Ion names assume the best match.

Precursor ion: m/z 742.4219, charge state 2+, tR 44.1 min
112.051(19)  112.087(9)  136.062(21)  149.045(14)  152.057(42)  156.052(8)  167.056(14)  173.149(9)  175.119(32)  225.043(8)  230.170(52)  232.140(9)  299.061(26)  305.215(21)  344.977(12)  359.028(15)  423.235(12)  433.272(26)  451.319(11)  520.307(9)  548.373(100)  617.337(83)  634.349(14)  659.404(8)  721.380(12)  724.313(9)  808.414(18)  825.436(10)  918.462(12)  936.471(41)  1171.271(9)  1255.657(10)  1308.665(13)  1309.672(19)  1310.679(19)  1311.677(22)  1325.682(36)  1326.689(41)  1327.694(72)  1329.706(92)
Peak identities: 451.319 (y1) | 548.373 (y2) | 433.272 (b1) | 520.307 (b2) | 634.349 (b3) | 721.380 (b4) | 808.414 (b5) | 936.471 (b6) | 659.404 (y3-NH3) | 918.462 (b6-H2O) | 305.215 (intact tag)
Best candidate: [TMTpro]-QSNSSQPK[TMTpro]
Match probability: 0.99
Close rivals: none
Theoretical neutral mass: 1482.8288 Da; Precursor mass error: +0.3 ppm; Protein match: Ankyrin repeat domain-containing protein 50 (ANKRD50, Q9ULJ7); Residues: 1288-1295; Protein's organism: Homo sapiens; Neutral mass: 1482.829 Da; Order taken from the database: none

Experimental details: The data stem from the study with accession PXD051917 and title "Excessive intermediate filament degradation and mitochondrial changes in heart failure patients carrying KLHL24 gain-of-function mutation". The material is from Homo sapiens. The digest was prepared with trypsin. Fragmentation by HCD; spectra measured on Orbitrap Exploris 480.